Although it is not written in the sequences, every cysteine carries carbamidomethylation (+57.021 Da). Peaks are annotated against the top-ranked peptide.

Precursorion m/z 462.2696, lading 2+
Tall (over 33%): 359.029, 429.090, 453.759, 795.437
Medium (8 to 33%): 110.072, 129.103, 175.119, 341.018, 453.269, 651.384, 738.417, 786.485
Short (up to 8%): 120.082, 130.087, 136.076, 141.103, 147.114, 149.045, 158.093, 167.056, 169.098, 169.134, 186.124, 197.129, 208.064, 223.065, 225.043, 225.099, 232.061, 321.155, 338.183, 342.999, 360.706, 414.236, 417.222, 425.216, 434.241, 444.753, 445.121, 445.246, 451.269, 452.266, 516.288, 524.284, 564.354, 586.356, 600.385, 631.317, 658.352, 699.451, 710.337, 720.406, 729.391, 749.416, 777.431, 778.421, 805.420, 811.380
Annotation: Y immonium at 136.076, y1-17 at 158.093, b2-17 at 169.098, y1 at 175.119, b2 at 186.124, y2-17 at 321.155, y2 at 338.183, y6-18(2+) at 360.706, y3-17 at 434.241, y3 at 451.269, parent-18(2+) at 453.269, parent-17(2+) at 453.759, y4 at 564.354, b6 at 586.356, y5 at 651.384, y6-18 at 720.406, y6 at 738.417, b7 at 749.416, y7-18 at 777.431, y7 at 795.437
Potential peptides:
* KGSSLLYR (99%)
Modified residues: none
Molecular formula: C41H70N12O12
Error: +1.1 ppm
From protein: Receptor expression-enhancing protein 1 (REEP1, Q9H902)
Order not fixed by the main ion series: none

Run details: Sample from Homo sapiens. Peptide fragmentation: HCD.